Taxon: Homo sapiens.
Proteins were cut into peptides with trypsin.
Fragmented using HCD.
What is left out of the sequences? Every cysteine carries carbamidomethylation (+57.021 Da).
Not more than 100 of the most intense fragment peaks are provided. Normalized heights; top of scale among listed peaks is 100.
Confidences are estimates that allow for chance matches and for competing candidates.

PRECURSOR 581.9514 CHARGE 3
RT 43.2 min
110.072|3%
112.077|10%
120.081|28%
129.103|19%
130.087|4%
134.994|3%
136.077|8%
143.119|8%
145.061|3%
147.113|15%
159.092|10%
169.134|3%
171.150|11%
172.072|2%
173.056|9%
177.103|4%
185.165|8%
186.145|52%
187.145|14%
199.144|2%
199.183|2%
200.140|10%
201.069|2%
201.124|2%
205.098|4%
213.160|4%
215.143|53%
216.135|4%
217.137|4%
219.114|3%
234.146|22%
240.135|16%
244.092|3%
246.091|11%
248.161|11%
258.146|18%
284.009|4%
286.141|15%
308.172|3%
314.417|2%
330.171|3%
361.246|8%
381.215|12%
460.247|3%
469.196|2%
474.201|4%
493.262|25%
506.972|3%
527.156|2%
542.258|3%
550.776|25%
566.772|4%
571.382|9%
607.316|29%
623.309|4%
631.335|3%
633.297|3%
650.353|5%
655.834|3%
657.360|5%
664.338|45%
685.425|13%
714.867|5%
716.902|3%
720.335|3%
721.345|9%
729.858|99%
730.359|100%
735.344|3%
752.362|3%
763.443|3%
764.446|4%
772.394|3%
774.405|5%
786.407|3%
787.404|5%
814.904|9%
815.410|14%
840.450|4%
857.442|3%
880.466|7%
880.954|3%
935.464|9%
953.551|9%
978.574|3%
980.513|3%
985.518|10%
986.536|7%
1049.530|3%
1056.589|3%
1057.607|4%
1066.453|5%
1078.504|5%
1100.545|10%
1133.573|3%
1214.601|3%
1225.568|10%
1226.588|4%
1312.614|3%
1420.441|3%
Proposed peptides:
1) DGIMNLN[Deamidated]GRDYIFSK	high
PTMs: deamidation on N7
Molecular formula: C76H118N20O25S
Theoretical neutral mass: 1742.8298 Da
Mass error: +1.5 ppm
Matched intensity: 56%
Bond coverage: 12 of 14
Protein: Transcription initiation factor IIA subunit 1 (GTF2A1, P52655)
Location: 355-369
Observed mass: 1742.832 Da
Order not shown by the fragments: G8-R9, Y11-I12
Fragment annotation: 147.113 (y1+); 234.146 (y2+); 381.215 (y3+); 657.360 (y5+); 772.394 (y6+); 985.518 (y8+); 493.262 (y8++); 1100.545 (y9+); 550.776 (y9++); 607.316 (y10++); 664.338 (y11++); 729.858 (y12++); 786.407 (y13++); 814.904 (y14++); 173.056 (b2+); 286.141 (b3+); 129.103 (y1-H2O+); 130.087 (y1-NH3+); 216.135 (y2-H2O+); 542.258 (y9-NH3++); 655.834 (y11-NH3++); 721.345 (y12-NH3++); 145.061 (a2+); 258.146 (a3+); 246.091 (MN internal); 474.201 (MNLN[Deamidated] internal); 120.081 (imm(F)); 136.077 (imm(Y)); 730.359 (y12++ isotope); 815.410 (y14++ isotope)